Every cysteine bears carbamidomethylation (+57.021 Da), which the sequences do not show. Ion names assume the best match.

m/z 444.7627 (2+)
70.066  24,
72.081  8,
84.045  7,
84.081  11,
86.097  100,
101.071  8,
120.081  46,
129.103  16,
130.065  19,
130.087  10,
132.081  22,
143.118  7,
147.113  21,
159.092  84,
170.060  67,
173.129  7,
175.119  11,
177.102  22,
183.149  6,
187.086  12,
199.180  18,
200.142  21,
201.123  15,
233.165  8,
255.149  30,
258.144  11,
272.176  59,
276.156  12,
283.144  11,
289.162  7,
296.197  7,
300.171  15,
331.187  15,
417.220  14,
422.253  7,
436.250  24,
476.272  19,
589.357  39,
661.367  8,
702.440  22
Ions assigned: 147.113 y(1) +K, 276.156 y(2) +E, 476.272 y(4) +SL, 589.357 y(5) +L, 702.440 y(6) +L, 300.171 b(2) +WL, 129.103 y(1)-H2O, 130.087 y(1)-NH3, 258.144 y(2)-H2O, 272.176 a(2), 436.250 parent-NH3²⁺, 173.129 internal-LS-CO, 201.123 internal-LS, 84.045 imm(E-H2O), 84.081 imm(K-NH3), 86.097 imm(L/I), 159.092 imm(W)
Top candidate: WLLSLEK, 0.99
Backbone bonds with an ion: 5 of 6
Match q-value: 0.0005
Precursor neutral mass: 887.511 Da
Stretches of unproven order: S4-L5

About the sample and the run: The origin of the sample is Psylliodes chrysocephalus. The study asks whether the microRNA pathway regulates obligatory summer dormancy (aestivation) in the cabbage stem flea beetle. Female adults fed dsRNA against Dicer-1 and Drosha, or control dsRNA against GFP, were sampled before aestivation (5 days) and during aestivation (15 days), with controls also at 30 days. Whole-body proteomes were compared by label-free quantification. Sample details: material: whole body, adult females (pool of 4). The protein sample was treated with trypsin for digestion. Instrument = Q Exactive; fragmentation = HCD.